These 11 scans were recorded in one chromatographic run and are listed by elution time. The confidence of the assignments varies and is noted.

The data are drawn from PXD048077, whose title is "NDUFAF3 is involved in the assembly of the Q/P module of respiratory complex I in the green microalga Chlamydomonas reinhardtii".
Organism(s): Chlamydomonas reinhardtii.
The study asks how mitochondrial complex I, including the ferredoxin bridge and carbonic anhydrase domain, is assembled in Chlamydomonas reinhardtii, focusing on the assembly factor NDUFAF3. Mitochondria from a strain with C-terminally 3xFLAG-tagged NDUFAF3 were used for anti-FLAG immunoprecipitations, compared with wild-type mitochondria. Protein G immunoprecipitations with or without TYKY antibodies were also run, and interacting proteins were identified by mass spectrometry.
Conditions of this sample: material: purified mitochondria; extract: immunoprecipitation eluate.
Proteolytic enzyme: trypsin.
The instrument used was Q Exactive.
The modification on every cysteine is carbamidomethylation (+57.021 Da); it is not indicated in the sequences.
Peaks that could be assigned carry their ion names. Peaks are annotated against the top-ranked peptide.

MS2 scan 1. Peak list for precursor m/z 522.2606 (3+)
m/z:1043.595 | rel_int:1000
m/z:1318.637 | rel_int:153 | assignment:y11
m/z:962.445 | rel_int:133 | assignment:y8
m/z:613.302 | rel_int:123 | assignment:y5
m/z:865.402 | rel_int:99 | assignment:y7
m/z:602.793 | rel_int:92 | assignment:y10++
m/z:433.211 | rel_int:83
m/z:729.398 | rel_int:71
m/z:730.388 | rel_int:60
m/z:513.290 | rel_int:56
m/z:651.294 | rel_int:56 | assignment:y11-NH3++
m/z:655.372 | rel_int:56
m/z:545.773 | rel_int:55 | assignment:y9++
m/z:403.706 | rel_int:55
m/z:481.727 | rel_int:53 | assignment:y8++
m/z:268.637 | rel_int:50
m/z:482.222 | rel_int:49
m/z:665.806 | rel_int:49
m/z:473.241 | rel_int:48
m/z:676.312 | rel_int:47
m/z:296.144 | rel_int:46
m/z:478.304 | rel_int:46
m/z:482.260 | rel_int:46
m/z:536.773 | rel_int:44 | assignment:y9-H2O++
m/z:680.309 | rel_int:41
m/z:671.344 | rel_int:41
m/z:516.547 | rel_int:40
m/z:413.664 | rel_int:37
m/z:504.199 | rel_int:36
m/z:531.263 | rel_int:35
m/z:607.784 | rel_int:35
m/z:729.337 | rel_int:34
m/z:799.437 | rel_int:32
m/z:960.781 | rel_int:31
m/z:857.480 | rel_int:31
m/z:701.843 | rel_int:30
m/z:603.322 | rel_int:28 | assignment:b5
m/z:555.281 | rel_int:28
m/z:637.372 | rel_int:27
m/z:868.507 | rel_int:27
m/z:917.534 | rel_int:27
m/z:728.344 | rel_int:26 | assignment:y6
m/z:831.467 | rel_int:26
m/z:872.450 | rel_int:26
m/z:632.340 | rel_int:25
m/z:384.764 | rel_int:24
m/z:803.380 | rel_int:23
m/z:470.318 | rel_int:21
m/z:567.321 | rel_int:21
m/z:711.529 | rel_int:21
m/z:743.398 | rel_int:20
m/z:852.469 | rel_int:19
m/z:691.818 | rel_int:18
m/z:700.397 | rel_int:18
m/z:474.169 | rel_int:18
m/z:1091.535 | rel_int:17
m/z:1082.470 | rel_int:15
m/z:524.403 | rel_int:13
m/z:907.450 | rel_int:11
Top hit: FVNNKPHDSH[Oxidation]PTR [tentative, 40%] / FVNNKPHDSHP[Oxidation]TR [speculative, 30%]
Too few site-determining ions to place the modification firmly.

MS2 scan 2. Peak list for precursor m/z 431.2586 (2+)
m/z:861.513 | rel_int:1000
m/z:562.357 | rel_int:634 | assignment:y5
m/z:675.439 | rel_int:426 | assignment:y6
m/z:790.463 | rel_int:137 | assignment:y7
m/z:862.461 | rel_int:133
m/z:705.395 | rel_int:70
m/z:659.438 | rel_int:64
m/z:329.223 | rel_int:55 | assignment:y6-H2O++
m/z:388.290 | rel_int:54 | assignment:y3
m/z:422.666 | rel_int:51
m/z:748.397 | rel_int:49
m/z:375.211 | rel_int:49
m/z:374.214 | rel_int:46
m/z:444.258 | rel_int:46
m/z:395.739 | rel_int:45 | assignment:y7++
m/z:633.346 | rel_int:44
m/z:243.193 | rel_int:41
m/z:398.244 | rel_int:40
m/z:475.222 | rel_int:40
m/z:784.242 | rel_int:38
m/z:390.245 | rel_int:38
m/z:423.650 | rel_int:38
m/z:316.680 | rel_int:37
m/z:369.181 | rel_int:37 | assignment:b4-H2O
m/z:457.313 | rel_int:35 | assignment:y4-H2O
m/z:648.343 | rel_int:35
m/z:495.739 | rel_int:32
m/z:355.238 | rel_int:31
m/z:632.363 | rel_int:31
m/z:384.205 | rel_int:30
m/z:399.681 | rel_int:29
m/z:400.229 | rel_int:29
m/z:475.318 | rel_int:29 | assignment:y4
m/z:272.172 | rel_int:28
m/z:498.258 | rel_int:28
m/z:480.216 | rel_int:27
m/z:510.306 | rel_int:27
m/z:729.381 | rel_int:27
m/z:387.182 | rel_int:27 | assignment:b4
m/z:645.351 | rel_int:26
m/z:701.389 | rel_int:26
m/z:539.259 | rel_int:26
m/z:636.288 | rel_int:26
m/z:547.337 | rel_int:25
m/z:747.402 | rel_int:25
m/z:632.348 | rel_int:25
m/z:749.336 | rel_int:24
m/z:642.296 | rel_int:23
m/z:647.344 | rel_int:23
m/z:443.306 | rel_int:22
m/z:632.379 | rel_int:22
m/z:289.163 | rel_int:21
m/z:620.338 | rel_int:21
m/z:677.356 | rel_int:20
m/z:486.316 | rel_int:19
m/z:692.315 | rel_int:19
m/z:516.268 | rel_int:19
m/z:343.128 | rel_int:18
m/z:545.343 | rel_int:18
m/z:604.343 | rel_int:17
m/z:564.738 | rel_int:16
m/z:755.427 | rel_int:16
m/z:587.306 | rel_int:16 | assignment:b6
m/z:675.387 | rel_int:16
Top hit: ADLSSLKK [firm, 99%]
Organism: Chlamydomonas reinhardtii

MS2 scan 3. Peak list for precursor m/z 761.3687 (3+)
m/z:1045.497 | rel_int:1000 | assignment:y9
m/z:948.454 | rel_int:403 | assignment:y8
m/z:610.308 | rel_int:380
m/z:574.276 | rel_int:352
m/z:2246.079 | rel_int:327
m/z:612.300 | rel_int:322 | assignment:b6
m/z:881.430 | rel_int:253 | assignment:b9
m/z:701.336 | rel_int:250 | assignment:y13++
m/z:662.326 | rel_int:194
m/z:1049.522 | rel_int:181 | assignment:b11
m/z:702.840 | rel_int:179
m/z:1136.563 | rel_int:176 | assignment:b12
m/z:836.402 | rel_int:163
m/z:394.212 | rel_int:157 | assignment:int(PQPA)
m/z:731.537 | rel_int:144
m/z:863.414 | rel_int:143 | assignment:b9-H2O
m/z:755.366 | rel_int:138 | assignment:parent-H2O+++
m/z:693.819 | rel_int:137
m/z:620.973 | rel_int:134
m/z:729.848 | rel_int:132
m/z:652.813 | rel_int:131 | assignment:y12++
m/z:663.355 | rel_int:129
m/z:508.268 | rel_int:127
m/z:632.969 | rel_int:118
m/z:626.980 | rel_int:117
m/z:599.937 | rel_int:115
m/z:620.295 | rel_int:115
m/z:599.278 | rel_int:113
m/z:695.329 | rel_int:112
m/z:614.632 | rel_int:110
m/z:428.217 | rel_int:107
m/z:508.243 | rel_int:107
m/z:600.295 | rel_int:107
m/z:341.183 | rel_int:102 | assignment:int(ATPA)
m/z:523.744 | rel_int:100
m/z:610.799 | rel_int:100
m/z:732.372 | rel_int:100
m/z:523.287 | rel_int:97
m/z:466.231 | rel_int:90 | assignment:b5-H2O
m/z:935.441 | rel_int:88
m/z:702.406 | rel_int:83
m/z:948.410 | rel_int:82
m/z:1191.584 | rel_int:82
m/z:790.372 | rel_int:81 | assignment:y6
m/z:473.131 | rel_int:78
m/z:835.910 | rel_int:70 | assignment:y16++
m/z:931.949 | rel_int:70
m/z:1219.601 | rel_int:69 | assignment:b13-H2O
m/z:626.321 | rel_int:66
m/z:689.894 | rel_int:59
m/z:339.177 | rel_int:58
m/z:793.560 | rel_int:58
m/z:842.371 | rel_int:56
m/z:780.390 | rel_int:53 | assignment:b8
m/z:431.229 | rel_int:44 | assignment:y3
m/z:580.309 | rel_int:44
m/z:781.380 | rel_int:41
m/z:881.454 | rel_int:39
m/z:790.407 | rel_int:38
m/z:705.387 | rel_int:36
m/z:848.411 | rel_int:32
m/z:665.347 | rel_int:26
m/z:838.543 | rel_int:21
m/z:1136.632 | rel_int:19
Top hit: SVAEPQPATPASTPGTETEQQR [good, 90%]
Organism: Chlamydomonas reinhardtii

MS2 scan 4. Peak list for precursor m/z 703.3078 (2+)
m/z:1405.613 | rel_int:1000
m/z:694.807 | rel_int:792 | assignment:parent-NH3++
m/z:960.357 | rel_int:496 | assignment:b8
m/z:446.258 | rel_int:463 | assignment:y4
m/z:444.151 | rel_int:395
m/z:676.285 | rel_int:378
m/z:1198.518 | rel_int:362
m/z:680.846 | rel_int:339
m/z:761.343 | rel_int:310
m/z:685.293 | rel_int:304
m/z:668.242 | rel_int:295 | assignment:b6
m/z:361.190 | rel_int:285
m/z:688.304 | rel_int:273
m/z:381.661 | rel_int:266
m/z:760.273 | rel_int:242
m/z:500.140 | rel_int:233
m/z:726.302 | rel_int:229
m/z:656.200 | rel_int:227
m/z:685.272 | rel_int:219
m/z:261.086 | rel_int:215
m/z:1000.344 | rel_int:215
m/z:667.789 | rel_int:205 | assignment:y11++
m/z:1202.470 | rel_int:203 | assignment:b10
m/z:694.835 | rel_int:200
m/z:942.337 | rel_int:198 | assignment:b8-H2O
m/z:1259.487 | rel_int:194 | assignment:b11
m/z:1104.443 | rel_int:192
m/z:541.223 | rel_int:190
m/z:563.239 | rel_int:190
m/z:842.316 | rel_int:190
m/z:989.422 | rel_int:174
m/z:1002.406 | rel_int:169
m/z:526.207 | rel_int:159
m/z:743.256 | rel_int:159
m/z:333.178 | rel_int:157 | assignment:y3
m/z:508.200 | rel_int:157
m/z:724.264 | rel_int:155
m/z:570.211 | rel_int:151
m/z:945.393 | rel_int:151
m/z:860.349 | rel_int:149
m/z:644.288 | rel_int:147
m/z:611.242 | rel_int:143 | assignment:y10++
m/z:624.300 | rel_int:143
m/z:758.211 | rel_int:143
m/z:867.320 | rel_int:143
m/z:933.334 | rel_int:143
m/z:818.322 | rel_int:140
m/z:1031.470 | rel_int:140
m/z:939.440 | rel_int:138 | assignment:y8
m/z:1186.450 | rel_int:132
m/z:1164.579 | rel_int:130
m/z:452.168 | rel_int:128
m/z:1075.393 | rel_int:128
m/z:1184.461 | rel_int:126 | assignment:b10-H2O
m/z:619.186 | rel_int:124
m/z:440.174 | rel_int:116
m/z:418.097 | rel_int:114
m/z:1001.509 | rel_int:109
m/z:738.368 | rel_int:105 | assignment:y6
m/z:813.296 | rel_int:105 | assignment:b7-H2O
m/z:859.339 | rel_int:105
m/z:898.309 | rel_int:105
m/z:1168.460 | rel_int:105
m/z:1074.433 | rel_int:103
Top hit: ALEESNYELEGK and an aluminium ion in place of three protons (+23.958 Da), position not fixed by the fragments [good, 90%]
Organism: Homo sapiens

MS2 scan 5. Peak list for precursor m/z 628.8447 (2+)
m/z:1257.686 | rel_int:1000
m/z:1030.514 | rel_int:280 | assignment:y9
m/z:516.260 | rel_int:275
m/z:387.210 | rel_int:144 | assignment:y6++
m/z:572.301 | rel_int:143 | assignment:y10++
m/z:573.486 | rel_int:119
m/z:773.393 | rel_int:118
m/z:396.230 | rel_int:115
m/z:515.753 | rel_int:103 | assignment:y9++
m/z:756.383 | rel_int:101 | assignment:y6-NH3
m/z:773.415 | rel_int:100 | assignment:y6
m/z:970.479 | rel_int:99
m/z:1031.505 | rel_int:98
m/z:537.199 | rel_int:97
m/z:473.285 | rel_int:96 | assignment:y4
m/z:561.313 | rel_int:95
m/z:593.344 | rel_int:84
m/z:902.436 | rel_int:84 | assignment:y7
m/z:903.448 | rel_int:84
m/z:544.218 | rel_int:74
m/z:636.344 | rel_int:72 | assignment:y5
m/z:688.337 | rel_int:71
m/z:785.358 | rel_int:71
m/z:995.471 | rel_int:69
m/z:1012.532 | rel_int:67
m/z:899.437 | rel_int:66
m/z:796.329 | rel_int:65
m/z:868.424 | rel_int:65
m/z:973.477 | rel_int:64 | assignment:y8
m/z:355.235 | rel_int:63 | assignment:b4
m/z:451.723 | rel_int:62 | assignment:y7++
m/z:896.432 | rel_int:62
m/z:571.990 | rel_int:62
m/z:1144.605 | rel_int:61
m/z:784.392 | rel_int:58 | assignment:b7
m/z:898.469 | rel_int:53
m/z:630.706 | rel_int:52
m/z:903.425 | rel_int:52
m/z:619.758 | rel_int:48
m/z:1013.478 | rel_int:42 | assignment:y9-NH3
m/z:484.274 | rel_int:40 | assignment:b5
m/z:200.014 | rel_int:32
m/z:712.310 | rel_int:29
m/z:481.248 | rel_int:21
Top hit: IIGAEHYNIAR [firm, 99%]
Organism: Chlamydomonas reinhardtii

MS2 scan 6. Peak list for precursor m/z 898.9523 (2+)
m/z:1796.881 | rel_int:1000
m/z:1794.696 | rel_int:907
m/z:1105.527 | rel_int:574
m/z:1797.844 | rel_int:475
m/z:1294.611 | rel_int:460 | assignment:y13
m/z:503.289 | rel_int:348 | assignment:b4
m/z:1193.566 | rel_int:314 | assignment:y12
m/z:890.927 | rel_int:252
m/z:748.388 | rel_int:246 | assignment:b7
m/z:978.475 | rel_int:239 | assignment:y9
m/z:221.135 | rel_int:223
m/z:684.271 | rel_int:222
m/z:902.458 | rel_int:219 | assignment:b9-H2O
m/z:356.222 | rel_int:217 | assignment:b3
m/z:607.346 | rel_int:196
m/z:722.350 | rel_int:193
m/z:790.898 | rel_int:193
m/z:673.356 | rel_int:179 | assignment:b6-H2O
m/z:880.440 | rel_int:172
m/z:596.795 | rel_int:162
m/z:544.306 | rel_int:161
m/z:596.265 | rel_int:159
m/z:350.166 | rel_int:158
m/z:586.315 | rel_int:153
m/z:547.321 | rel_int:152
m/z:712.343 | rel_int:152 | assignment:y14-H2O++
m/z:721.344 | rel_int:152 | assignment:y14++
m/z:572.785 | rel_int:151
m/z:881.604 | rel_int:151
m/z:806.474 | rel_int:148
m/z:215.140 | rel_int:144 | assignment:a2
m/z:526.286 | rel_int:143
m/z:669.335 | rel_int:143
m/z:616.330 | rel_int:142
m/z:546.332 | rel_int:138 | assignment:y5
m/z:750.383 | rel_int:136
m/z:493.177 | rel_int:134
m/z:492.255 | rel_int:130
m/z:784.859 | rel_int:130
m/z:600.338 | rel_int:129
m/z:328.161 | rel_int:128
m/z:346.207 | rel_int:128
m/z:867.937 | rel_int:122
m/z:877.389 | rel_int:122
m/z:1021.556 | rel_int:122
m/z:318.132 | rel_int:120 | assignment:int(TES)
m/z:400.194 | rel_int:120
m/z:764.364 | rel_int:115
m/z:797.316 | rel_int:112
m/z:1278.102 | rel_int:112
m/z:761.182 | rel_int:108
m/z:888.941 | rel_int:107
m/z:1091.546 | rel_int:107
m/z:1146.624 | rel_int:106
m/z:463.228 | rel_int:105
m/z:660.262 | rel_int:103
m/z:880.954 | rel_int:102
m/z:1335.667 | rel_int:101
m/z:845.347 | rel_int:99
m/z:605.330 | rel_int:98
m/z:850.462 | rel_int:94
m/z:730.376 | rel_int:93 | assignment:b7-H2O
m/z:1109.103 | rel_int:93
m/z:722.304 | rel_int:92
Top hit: EIIFTSGATESN[Deamidated]NTAIK [fair, 80%] / EIIFTSGATESNN[Deamidated]TAIK [speculative, 5%]
Too few site-determining ions to place the modification firmly.
Organism: Chlamydomonas reinhardtii

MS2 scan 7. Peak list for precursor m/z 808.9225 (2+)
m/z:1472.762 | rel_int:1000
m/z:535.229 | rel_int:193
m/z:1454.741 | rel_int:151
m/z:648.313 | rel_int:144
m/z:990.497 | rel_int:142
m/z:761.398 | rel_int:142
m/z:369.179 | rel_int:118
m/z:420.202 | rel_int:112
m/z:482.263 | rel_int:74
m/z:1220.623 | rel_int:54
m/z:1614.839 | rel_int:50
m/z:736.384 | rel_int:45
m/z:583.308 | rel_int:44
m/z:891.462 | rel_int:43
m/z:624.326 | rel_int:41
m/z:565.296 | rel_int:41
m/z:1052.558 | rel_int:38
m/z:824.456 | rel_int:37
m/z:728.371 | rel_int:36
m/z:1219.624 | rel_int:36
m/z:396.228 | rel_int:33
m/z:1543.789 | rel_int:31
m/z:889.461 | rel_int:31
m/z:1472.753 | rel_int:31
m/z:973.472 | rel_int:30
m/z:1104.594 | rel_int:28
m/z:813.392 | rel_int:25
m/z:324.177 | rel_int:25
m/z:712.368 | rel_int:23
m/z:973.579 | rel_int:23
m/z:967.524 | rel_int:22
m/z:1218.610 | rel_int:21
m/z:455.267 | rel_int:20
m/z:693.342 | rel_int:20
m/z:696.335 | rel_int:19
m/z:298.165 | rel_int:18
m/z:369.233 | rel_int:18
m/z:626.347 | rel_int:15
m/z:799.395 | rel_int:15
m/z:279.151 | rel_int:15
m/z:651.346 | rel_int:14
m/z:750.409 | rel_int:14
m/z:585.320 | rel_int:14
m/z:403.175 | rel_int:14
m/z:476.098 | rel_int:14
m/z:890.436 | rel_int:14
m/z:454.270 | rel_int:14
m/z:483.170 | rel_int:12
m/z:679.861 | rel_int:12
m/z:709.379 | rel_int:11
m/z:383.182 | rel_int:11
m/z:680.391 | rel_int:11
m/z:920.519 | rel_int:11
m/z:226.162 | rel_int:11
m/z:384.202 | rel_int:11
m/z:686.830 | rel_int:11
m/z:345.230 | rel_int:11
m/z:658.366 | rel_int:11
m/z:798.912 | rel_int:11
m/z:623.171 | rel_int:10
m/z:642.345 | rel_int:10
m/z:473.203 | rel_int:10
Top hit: not identified

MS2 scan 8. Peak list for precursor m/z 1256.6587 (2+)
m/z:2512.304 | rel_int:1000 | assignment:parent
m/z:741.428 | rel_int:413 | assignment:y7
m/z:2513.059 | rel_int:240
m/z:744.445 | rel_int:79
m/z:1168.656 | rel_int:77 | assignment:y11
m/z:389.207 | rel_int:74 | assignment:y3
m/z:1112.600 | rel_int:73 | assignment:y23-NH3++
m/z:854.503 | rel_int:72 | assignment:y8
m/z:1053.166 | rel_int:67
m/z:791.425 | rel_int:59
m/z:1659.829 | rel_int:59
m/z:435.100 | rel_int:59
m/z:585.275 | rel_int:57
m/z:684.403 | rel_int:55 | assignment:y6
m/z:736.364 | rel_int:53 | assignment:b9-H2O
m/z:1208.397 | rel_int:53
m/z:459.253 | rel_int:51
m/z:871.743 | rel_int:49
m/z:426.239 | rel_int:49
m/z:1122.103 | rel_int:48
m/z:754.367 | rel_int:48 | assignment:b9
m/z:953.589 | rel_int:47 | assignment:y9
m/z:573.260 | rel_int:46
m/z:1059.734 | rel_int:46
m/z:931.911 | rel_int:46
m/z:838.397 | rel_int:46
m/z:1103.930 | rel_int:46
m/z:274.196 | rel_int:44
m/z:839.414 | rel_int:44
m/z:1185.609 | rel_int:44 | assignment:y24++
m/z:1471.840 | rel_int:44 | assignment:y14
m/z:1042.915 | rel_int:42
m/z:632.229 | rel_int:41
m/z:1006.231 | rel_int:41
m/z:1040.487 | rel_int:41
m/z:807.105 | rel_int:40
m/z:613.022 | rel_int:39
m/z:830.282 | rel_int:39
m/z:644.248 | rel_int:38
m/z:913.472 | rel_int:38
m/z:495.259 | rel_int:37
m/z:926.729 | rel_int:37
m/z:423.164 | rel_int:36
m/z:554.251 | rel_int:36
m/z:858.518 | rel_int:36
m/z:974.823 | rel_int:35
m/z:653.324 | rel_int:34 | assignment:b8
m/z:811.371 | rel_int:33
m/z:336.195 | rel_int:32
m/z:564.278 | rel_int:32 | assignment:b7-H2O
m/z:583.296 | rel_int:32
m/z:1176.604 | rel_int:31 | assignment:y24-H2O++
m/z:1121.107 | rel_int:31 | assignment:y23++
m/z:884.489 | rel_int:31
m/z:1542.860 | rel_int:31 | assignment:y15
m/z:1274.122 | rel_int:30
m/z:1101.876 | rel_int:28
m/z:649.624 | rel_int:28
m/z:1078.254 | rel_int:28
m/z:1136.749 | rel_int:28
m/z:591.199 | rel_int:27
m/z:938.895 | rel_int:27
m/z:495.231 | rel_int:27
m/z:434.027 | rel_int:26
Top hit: AAEPAAAATTDAGFVSQVIGPVVDVR [good, 90%]
Organism: Chlamydomonas reinhardtii

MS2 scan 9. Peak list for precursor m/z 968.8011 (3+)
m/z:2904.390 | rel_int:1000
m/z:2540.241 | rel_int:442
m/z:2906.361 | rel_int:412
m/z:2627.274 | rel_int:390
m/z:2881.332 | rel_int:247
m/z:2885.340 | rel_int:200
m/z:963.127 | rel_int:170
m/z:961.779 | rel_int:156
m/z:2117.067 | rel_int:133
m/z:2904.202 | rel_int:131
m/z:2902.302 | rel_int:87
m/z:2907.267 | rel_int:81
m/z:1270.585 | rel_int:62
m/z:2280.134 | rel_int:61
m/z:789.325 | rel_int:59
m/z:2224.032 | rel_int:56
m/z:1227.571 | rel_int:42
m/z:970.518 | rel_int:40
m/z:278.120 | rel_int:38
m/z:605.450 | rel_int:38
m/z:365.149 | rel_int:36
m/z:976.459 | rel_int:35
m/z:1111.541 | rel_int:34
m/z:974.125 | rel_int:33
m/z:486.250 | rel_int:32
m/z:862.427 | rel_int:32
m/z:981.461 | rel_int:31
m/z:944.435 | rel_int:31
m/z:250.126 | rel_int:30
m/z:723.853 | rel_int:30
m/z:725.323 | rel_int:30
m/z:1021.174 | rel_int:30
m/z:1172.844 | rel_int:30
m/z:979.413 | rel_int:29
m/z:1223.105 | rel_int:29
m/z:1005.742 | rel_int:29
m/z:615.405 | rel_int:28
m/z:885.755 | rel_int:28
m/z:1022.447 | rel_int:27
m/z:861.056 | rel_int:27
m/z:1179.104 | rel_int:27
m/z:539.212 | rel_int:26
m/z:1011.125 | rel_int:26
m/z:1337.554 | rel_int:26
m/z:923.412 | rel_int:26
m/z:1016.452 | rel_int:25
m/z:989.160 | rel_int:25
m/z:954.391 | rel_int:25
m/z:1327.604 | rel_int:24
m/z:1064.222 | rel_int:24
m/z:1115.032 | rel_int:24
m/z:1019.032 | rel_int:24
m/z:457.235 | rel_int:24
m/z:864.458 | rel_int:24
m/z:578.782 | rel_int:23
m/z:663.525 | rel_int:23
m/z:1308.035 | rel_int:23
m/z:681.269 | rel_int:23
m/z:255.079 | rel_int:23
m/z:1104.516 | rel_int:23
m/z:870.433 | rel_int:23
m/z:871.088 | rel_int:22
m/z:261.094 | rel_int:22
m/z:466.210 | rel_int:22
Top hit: no peptide assigned

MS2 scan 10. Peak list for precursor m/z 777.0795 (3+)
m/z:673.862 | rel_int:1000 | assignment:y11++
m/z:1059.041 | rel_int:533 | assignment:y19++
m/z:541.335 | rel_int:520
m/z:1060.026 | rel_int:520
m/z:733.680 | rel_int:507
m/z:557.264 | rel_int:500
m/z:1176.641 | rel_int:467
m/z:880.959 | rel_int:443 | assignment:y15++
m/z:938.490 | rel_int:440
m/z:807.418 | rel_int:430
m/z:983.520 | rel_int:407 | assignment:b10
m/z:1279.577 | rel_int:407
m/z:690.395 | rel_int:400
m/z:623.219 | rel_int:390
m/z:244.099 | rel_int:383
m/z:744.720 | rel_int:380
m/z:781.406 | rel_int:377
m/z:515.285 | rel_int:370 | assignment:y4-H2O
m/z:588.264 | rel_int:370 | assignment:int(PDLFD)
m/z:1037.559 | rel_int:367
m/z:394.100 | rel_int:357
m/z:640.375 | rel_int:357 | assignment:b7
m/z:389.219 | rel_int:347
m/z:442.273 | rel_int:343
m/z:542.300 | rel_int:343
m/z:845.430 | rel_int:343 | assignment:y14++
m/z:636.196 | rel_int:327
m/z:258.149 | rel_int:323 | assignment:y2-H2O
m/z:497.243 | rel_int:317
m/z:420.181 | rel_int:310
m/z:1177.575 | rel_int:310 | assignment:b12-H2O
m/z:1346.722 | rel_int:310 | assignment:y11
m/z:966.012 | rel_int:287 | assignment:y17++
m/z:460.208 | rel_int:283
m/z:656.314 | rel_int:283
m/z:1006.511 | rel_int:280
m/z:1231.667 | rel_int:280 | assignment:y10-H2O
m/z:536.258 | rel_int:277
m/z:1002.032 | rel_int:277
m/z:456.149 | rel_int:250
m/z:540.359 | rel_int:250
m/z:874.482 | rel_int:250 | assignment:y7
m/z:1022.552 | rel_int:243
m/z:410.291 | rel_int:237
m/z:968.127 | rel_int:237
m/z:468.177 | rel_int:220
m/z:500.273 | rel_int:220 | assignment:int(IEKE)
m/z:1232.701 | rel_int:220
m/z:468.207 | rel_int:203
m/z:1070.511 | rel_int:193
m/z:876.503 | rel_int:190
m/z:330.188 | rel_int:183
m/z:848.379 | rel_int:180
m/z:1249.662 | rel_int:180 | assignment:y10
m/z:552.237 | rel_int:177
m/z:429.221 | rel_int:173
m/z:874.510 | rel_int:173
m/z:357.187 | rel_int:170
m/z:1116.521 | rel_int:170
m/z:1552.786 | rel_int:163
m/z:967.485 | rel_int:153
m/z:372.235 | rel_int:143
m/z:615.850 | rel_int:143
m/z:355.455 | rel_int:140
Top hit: VLN[Deamidated]AGLAEVDPDLFDIIEKEK [good, 85%]
Organism: Chlamydomonas reinhardtii

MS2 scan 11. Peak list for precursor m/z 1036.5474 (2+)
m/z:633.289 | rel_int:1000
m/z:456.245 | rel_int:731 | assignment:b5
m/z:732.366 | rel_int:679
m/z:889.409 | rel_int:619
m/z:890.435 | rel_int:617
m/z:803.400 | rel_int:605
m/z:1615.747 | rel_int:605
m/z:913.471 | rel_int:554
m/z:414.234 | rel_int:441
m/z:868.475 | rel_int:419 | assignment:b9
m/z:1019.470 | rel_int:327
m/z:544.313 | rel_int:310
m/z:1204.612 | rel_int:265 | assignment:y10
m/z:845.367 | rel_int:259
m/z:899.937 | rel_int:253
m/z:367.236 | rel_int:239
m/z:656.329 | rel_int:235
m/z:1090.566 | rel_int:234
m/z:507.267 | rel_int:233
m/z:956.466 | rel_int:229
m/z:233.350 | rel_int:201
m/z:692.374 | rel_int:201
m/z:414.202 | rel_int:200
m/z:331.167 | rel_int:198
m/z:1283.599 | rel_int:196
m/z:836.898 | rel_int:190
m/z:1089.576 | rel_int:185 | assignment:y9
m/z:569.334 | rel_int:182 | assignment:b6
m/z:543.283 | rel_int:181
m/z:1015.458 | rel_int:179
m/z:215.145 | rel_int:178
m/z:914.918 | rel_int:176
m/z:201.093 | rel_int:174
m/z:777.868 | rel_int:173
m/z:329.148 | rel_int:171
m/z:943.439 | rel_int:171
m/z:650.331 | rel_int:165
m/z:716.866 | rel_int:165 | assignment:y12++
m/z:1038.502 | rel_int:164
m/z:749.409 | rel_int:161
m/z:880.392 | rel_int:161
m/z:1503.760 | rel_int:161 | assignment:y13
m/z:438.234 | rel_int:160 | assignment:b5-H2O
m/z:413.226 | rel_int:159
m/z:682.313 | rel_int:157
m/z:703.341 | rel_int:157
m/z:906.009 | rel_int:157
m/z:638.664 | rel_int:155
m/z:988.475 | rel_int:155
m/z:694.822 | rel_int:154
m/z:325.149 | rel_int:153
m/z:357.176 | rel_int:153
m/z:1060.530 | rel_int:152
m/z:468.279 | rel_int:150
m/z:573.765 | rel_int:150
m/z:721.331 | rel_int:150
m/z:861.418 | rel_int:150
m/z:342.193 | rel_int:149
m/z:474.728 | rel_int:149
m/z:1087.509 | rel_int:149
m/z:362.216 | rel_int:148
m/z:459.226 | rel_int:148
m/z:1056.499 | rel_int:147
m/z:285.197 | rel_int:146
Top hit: VLN[Deamidated]AGLAEVDPDLFDIIEK [speculative, 25%]